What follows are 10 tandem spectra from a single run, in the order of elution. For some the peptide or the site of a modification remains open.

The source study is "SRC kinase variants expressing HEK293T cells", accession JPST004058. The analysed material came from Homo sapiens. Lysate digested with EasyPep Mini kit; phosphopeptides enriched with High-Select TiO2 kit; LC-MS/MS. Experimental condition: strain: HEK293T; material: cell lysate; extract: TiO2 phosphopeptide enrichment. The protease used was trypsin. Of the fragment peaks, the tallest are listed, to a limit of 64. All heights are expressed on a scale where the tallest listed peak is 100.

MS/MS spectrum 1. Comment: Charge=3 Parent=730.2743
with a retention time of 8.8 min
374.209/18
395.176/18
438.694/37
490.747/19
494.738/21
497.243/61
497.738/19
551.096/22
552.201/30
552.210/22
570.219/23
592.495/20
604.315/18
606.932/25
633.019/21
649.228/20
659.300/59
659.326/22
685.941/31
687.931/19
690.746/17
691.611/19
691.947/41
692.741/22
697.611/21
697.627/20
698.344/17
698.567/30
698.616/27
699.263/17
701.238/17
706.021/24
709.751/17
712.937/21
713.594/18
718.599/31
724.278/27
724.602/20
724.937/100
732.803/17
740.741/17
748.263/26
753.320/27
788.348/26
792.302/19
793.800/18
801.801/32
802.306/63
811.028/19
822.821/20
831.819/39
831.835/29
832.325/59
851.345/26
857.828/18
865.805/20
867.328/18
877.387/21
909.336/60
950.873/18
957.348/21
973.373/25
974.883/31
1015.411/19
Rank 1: ENQS(ph)EGKGSDSDSEGDNPEK
ID confidence: 0.40
Lower-ranked matches: ENQSEGKGSDS(ph)DSEGDNPEK (prob. 0.20); ENQSEGKGS(ph)DSDSEGDNPEK (prob. 0.15); ENQSEGKGSDSDS(ph)EGDNPEK (prob. 0.15)
Too few site-determining ions to place the modification firmly.
Peak assignments for the leading candidate:
* 570.219 = b5-H3PO4
* 659.300 = y6
* 692.741 = b13-NH3++
* 697.611 = precursor-H3PO4+++
* 701.238 = b13++
* 724.278 = precursor-H2O+++
* 724.602 = precursor-NH3+++
* 732.803 = y14++
* 788.348 = y7
* 909.336 = y17++
* 957.348 = b18++
* 973.373 = y18++

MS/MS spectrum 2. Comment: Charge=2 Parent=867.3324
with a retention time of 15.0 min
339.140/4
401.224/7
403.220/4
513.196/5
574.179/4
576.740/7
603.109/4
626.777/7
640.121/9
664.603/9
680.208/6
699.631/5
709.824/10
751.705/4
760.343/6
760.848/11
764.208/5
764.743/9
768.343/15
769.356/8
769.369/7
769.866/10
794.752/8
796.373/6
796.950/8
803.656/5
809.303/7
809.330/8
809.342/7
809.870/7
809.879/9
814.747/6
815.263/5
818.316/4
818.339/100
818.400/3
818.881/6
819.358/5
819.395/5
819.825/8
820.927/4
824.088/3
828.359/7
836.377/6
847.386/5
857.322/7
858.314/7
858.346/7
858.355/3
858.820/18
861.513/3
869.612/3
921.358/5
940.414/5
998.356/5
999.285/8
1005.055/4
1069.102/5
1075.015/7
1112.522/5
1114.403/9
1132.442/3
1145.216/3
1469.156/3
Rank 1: HSNSSS(ph)GSLTNT(ph)PER
ID confidence: 0.25
Lower-ranked matches: HSNS(ph)SSGSLTNT(ph)PER (prob. 0.20); HSNSS(ph)SGSLTNT(ph)PER (prob. 0.10); HSNSSSGS(ph)LTNT(ph)PER (prob. 0.10)
Too few site-determining ions to place the modification firmly.
Peak assignments for the leading candidate:
* 339.140 = b3
* 513.196 = b5
* 680.208 = b6
* 818.339 = precursor-H3PO4++
* 858.314 = precursor-H2O++
* 858.820 = precursor-NH3++
* 940.414 = b10-H3PO4

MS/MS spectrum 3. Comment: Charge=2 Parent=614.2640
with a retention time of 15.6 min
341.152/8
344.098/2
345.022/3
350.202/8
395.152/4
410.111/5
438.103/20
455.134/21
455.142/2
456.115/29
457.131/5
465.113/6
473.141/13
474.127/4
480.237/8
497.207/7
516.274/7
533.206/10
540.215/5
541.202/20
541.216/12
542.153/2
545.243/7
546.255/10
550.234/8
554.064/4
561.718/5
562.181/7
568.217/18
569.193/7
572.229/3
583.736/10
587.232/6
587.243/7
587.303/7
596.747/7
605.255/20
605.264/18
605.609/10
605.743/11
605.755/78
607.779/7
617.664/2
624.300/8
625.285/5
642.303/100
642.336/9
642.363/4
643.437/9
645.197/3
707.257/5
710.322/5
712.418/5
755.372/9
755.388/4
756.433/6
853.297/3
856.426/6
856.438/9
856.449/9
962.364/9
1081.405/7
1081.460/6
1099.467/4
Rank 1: QY(ph)TIPC(cam)HTK
ID confidence: 0.99
PTMs: phosphorylation on Y2 and carbamidomethylation on C6 | Monoisotopic mass: 1226.5155 Da | Error: -1.7 ppm
Peak assignments:
* 344.098 = a2
* 395.152 = int PC(cam)H
* 455.134 = b3-H2O
* 456.115 = b3-NH3
* 473.141 = b3
* 541.216 = b8++
* 545.243 = y4
* 550.234 = y8++
* 568.217 = b4-H2O
* 569.193 = b4-NH3
* 605.264 = precursor-H2O++
* 605.755 = precursor-NH3++
* 624.300 = y5-H2O
* 625.285 = y5-NH3
* 642.303 = y5
* 755.388 = y6
* 856.438 = y7
* 962.364 = b7-H2O
* 1081.405 = b8
* 1081.460 = y8-H2O
* 1099.467 = y8

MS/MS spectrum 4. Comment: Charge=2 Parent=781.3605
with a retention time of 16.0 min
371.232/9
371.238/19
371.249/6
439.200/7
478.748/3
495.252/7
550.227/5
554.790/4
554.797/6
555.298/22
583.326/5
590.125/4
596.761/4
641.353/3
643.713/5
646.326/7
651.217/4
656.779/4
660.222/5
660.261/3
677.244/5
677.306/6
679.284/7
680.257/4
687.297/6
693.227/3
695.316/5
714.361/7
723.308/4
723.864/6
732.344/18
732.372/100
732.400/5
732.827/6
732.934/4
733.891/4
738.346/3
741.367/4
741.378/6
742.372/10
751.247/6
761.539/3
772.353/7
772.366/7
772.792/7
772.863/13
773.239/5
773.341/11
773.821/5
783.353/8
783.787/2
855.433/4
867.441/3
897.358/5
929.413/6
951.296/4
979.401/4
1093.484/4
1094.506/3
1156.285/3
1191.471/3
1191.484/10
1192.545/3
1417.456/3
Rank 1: TANS(ph)PGSGARPDPVR
ID confidence: 0.85
PTMs: phosphorylation on S4 | Monoisotopic mass: 1560.7046 Da | Error: +1.2 ppm
Peak assignments:
* 371.238 = y3
* 554.797 = y11++
* 583.326 = y5
* 646.326 = y13-H3PO4++
* 695.316 = y13++
* 732.372 = precursor-H3PO4++
* 772.353 = precursor-H2O++
* 979.401 = b10
* 1093.484 = b12-H3PO4
* 1191.484 = b12

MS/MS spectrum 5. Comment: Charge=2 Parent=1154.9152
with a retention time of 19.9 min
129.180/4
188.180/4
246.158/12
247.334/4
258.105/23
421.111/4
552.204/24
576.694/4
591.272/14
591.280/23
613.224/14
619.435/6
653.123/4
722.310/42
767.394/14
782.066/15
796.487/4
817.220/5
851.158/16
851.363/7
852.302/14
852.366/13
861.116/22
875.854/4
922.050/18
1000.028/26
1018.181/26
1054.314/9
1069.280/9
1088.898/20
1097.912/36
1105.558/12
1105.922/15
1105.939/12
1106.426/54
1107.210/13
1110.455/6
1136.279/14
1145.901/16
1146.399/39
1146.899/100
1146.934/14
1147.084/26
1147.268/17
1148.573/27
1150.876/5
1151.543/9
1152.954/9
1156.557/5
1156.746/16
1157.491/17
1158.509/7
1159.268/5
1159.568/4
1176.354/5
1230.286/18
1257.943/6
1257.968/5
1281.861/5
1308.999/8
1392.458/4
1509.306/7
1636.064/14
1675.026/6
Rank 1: QEEM(ox)NS(ph)QQEEEEMETDAR
ID confidence: 0.90
PTMs: oxidation on M4 and phosphorylation on S6 | Monoisotopic mass: 2307.8145 Da | Error: +0.6 ppm
Peak assignments:
* 246.158 = y2
* 258.105 = b2
* 591.272 = y5
* 722.310 = y6
* 851.363 = y7
* 1054.314 = b8-NH3
* 1105.922 = precursor-H3PO4++
* 1145.901 = precursor-H2O++
* 1146.399 = precursor-NH3++
* 1146.899 = precursor-NH3++ 13C

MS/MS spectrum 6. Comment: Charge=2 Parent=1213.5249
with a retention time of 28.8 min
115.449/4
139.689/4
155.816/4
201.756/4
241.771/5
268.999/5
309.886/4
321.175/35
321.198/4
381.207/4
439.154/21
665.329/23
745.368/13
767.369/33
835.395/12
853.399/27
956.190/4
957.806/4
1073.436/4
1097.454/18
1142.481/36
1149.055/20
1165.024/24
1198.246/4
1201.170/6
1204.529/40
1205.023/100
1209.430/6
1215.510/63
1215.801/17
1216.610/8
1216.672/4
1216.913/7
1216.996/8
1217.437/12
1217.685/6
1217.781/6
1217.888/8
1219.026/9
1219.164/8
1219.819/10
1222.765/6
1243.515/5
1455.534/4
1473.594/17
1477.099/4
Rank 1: HGDEIITSTTSNY(ph)ETQTFSSK
ID confidence: 0.10
Lower-ranked matches: HGDEIITSTTS(ph)NYETQTFSSK (prob. 0.10); HGDEIITSTTSNYET(ph)QTFSSK (prob. 0.10); HGDEIITSTT(ph)SNYETQTFSSK (prob. 0.10)
Too few site-determining ions to place the modification firmly.
Peak assignments for the leading candidate:
* 321.175 = y3
* 439.154 = b4
* 665.329 = b6
* 835.395 = b8-H2O
* 853.399 = b8
* 1204.529 = precursor-H2O++
* 1205.023 = precursor-NH3++

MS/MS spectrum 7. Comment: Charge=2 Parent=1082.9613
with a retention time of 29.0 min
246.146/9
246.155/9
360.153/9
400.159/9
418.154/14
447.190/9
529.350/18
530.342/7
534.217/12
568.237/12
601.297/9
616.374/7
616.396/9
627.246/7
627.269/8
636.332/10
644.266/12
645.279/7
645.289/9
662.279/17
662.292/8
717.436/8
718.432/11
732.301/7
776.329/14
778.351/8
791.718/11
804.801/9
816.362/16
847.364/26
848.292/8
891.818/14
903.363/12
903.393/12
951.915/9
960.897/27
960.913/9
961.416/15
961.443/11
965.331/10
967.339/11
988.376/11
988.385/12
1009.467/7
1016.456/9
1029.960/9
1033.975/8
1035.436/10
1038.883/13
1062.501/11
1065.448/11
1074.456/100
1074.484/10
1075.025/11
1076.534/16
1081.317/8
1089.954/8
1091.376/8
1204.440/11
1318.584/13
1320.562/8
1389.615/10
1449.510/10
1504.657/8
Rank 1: IMDSSQNAY(ph)NEDTSALVAR
ID confidence: 0.99
PTMs: phosphorylation on Y9 | Monoisotopic mass: 2163.9144 Da | Error: -2.9 ppm
Peak assignments:
* 246.155 = y2
* 360.153 = b3
* 447.190 = b4
* 529.350 = y5
* 534.217 = b5
* 616.374 = y6
* 644.266 = b6-H2O
* 662.279 = b6
* 717.436 = y7
* 776.329 = b7
* 816.362 = y14++
* 847.364 = b8
* 903.393 = y16++
* 951.915 = y17-H2O++
* 960.897 = y17++
* 1033.975 = precursor-H3PO4++
* 1074.456 = precursor-NH3++
* 1204.440 = b10
* 1318.584 = y11
* 1389.615 = y12

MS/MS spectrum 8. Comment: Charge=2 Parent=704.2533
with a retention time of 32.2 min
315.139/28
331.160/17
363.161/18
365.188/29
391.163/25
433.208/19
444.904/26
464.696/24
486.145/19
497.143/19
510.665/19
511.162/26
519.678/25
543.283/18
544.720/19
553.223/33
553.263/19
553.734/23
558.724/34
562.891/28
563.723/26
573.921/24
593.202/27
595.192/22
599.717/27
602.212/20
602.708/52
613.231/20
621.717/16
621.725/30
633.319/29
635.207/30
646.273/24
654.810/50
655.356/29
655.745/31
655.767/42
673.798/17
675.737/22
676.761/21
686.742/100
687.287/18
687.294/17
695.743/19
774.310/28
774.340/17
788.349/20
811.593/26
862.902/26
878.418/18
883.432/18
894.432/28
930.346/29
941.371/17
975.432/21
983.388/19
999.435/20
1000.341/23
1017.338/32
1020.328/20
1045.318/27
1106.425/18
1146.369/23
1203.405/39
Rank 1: GFGEY(ph)SRS(ph)PTF
ID confidence: 0.80
Lower-ranked matches: GFGEYS(ph)RS(ph)PTF (prob. 0.10)
Too few site-determining ions to place the modification firmly.
Peak assignments for the leading candidate:
* 391.163 = b4
* 433.208 = y4-H3PO4
* 553.223 = y9-H3PO4++
* 593.202 = y9-H2O++
* 602.212 = y9++
* 621.717 = b10++
* 675.737 = y10++
* 687.287 = y5
* 695.743 = precursor-NH3++
* 774.310 = y6
* 1000.341 = y7-NH3
* 1017.338 = y7
* 1146.369 = y8
* 1203.405 = y9

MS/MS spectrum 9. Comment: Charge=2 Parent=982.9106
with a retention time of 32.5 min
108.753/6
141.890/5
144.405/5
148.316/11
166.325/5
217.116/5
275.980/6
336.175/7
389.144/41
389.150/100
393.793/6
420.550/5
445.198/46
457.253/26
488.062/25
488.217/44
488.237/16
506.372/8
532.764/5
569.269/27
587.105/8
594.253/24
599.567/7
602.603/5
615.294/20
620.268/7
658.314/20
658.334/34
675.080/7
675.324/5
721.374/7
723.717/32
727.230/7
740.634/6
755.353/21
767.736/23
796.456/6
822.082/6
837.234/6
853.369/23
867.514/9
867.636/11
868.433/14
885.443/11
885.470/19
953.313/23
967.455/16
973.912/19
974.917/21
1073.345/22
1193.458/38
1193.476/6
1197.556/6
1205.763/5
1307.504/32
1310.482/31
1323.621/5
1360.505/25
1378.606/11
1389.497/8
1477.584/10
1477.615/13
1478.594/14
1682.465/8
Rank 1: MQEVVANLQY(ph)DDGSGMK
ID confidence: 0.90
PTMs: phosphorylation on Y10 | Monoisotopic mass: 1963.8057 Da | Error: +0.5 ppm
Peak assignments:
* 389.150 = b3
* 488.217 = b4
* 569.269 = b5-H2O
* 594.253 = y6
* 658.314 = b6
* 755.353 = b7-NH3
* 853.369 = y15++
* 868.433 = b8-NH3
* 885.443 = b8
* 973.912 = precursor-H2O++
* 1193.458 = y10
* 1307.504 = y11
* 1360.505 = y12-H2O
* 1477.615 = y13

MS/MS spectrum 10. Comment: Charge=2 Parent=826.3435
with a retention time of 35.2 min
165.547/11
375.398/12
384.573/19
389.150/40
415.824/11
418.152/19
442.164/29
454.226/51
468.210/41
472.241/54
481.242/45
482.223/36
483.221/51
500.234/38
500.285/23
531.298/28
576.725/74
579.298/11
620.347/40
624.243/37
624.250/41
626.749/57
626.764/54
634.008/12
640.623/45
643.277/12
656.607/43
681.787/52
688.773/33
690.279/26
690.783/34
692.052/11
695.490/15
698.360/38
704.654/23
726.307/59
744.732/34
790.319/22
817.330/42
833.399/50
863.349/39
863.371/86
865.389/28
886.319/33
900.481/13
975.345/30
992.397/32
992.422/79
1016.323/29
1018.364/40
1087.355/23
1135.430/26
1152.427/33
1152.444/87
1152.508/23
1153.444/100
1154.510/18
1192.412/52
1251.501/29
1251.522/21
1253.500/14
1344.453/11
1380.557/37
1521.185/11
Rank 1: EAAEVC(cam)EY(ph)AMSLAK
ID confidence: 0.99
PTMs: carbamidomethylation on C6 and phosphorylation on Y8 | Monoisotopic mass: 1650.6671 Da | Error: +3.3 ppm
Peak assignments:
* 389.150 = int EVC(cam)
* 472.241 = a5
* 482.223 = b5-H2O
* 500.234 = b5
* 531.298 = y5-H2O
* 576.725 = y9++
* 620.347 = y6
* 681.787 = y11-H2O++
* 690.783 = y11++
* 726.307 = y12++
* 817.330 = precursor-H2O++
* 863.371 = y7
* 992.422 = y8
* 1135.430 = y9-NH3
* 1152.444 = y9
* 1153.444 = y9 13C
* 1251.522 = y10
* 1380.557 = y11